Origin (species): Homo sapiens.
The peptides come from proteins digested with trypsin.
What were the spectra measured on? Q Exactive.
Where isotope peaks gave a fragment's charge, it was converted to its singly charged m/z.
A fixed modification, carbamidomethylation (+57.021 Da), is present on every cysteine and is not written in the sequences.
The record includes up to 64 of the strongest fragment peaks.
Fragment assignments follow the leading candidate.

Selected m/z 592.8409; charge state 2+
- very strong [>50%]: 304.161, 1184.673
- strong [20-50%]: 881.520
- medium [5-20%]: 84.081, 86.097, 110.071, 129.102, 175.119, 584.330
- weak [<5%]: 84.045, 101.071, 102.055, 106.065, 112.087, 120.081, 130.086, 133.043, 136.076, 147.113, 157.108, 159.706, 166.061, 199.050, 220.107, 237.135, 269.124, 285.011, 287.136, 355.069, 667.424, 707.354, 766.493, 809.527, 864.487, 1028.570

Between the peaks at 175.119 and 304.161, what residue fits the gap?
The two peaks differ by 129.042; this matches glutamate (E), residue mass 129.043.

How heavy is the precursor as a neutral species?
1183.667 Da = 2 × (m/z − 1.00728).

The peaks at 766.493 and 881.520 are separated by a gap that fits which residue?
Delta = 115.027; match: aspartate (D) (residue mass 115.027).

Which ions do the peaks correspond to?
175.12: y1, 304.16: y2, 1028.57: y9, 667.42: b6, 766.49: b7, 881.52: b8, 157.11: y1-H2O, 287.14: y2-NH3, 864.49: b8-NH3, 584.33: precursor-NH3^2+, 1184.67: precursor, 84.05: imm(E-H2O), 86.10: imm(L/I), 102.06: imm(E), 112.09: imm(R-NH3)

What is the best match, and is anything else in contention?
#1 RLVNIAVDER (0.99)

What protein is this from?
Cartilage acidic protein 1 (CRTAC1, Q9NQ79), residues 91 to 100.

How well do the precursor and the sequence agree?
Theory gives m/z 592.8409; the error is then -0.1 ppm.